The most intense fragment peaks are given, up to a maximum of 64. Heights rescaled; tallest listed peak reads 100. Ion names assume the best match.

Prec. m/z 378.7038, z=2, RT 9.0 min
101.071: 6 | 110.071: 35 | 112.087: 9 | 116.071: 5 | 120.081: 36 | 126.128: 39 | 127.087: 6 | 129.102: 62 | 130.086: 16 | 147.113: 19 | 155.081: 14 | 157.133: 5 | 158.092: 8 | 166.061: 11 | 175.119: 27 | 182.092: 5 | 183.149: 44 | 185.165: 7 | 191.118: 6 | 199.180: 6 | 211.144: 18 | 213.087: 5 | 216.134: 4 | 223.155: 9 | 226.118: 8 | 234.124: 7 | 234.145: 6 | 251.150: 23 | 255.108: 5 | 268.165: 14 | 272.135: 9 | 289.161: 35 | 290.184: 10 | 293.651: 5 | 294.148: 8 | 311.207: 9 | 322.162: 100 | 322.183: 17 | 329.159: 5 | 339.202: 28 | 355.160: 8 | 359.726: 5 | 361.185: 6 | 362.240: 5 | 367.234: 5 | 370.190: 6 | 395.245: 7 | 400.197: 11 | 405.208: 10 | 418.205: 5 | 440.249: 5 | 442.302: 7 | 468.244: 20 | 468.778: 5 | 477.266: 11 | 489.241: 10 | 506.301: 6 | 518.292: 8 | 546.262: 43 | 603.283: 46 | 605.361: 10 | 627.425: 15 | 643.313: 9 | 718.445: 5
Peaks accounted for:
| m/z | ion |
|---|---|
| 175.119 | y1 +R |
| 289.161 | y3 +GG |
| 418.205 | y4 +E |
| 546.262 | y5 +Q |
| 643.313 | y6 +P |
| 322.162 | y6^2 |
| 211.144 | b2 +LP |
| 339.202 | b3 +Q |
| 468.244 | b4 +E |
| 158.092 | y1-17 |
| 272.135 | y3-17 |
| 400.197 | y4-18 |
| 183.149 | a2 |
| 311.207 | a3 |
| 440.249 | a4 |
| 370.190 | precursor-17^2 |
| 355.160 | int. PQE |
| 101.071 | Q immonium |
| 112.087 | R-17 immonium |
Candidate: LPQEGGR
Reliability: 98%
Mods: none
Elemental formula: C31H53N11O11
Calculated mass: 755.3926 Da
Error: +0.6 ppm
Intensity explained: 42%
Source protein: Isoform 3 of Fas-binding factor 1 (FBF1, Q8TES7-3)
Residues: 621-627
Measured neutral mass: 755.393 Da
Probably mixed in: QAFALKDKSK, charge 3, m/z 379.22; its peaks: y1 147.113, y2 234.145, y3 362.240, y4 477.266, y5 605.361, y6 718.445

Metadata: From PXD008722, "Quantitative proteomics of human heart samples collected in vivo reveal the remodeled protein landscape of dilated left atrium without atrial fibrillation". The sample comes from Homo sapiens. Sample details: material: right atrium biopsy; clinical group: mitral valve regurgitation; fraction: 8. The digest was prepared with trypsin. Tandem mass spectra were obtained on Q Exactive by means of HCD fragmentation.